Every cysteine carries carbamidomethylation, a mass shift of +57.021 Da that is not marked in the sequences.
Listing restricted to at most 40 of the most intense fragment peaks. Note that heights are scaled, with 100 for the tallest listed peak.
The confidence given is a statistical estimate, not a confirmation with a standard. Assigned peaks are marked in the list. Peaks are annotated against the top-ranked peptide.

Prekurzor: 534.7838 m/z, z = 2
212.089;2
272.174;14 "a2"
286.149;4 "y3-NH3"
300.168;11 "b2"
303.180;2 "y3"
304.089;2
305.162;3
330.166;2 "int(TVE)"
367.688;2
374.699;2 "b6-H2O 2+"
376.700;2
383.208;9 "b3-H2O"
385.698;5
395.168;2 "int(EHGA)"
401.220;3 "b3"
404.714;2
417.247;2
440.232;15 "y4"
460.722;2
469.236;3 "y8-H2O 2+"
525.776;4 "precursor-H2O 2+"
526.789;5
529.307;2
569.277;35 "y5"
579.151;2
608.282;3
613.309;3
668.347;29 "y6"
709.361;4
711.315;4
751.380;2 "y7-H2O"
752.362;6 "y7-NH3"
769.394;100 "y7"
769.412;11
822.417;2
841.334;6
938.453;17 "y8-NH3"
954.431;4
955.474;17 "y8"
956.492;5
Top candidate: LWTVEHGAR
Estimated probability: 0.99
Modifications: none
Calculated mass: 1067.5512 Da
Precursor error: +1.7 ppm
Share of listed intensity explained: 78%
Bond coverage: 6 of 8
Organism: Caulobacter vibrioides
Precursor neutral mass: 1067.553 Da
Residues the ladder does not order: G7-R9

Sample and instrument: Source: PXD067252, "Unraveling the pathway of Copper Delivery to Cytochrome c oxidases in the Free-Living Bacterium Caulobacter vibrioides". The sample analysed here came from Caulobacter vibrioides NA1000. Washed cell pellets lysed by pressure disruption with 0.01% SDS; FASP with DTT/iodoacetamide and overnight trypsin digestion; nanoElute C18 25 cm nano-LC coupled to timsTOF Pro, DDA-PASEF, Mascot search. Recorded for this sample: strain: NA1000; material: whole cells. Proteolytic enzyme: trypsin. The peptides were measured on timsTOF Pro.